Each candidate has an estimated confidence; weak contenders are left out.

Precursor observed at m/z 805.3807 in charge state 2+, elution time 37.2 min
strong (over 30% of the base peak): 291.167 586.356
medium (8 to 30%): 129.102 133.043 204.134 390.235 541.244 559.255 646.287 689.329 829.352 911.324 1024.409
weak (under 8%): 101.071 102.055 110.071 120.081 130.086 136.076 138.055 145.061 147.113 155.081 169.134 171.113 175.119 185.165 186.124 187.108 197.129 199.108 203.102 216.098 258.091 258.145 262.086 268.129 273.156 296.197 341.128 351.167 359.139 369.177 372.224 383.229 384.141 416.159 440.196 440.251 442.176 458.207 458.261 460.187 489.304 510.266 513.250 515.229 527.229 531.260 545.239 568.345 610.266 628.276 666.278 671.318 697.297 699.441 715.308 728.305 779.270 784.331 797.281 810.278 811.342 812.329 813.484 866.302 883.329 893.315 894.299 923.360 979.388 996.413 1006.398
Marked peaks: 586.356 y_6; 291.167 y_3; 390.235 y_4; 559.255 b_5; 911.324 b_8; 204.134 y_2; 541.244 b_5-H2O; 129.102 y_1-H2O; 646.287 b_6; 133.043 immonium C(cam); 1024.409 b_9; 699.441 y_7; 460.187 b_4; 147.113 y_1; 197.129 internal PV; 458.207 internal PC(cam)TV; 359.139 b_3; 813.484 y_8; 296.197 internal PVV; 442.176 b_4-H2O; 628.276 b_6-H2O; 171.113 a_2; 383.229 internal PVVS; 169.134 internal PV-CO; 568.345 y_6-H2O; 883.329 a_8; 199.108 b_2; 130.086 y_1-NH3; 258.091 internal PC(cam); 341.128 b_3-H2O; 489.304 y_5; 893.315 b_8-H2O; 186.124 y_2-H2O; 797.281 b_7; 531.260 a_5; 779.270 b_7-H2O; 545.239 internal PC(cam)TVS; 187.108 y_2-NH3; 372.224 y_4-H2O; 1006.398 b_9-H2O; 894.299 b_8-NH3; 273.156 y_3-H2O; 145.061 internal SG; 440.251 internal PVVSG; 996.413 a_9; 262.086 internal C(cam)T
Top hit: TPC(cam)TVSC(triox)NIPVVSGK
ID confidence: 0.90
Monoisotopic mass: 1608.7487 Da | Matched intensity: 81% | Bonds covered: 13 of 14 | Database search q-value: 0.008 | From protein: Fibrinogen beta chain (Fgb, Q8K0E8) | Residues: 215-229 | Species: Mus musculus | Order not shown by the fragments: T1-P2

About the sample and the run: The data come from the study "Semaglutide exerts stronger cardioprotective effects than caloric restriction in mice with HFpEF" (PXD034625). The sample was sourced from Mus musculus. Experimental condition: material: blood plasma. The sample was digested using trypsin. Fragmentation used: HCD.